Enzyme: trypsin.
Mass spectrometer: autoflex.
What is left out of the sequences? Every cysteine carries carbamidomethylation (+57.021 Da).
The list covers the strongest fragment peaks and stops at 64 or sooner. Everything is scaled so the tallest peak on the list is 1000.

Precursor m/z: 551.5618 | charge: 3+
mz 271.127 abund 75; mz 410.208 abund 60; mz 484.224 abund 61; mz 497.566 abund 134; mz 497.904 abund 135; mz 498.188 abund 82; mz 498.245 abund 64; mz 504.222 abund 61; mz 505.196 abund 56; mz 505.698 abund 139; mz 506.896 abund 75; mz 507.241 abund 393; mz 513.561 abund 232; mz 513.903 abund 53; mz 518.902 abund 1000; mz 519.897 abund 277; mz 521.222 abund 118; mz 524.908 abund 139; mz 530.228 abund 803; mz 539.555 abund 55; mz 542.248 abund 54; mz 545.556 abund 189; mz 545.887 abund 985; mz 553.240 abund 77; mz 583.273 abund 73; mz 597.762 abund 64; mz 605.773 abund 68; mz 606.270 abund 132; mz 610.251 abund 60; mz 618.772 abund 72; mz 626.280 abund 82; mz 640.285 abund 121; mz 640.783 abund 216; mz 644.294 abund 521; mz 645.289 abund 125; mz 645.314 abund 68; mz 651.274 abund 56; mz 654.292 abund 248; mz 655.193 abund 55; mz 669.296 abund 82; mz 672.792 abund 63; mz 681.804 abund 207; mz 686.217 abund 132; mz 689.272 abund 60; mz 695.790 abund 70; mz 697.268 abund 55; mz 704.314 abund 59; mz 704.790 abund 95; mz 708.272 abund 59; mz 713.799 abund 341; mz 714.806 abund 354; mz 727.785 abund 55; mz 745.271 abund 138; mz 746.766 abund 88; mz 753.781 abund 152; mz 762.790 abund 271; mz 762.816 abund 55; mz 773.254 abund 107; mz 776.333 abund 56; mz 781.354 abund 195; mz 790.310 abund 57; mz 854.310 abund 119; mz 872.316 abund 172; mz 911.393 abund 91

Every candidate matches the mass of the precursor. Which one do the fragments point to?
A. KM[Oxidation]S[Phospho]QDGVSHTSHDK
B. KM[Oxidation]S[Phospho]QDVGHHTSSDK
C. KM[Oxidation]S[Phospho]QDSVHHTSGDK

C: KM[Oxidation]S[Phospho]QDSVHHTSGDK. Tally of matched b and y ions: 6 for A, 6 for B and 12 for C.

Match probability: 99%
Fragment assignments:
ion	m/z
y9^2	484.224
b8^2	505.196
y5	507.241
prec-H3PO4^3	518.902
prec-CH4SO^3	530.228
prec-H2O^3	545.556
prec-NH3^3	545.887
y11^2	605.773
b11-H3PO4^2	618.772
y6-H2O	626.280
y12-H3PO4^2	640.285
y6	644.294
b5	686.217
y12^2	689.272
b13-H3PO4^2	704.790
y13-H3PO4^2	713.799
b13-NH3^2	745.271
b13^2	753.781
y13^2	762.790
b6	773.254
y7	781.354
b7-H2O	854.310
b7	872.316
b8-H3PO4	911.393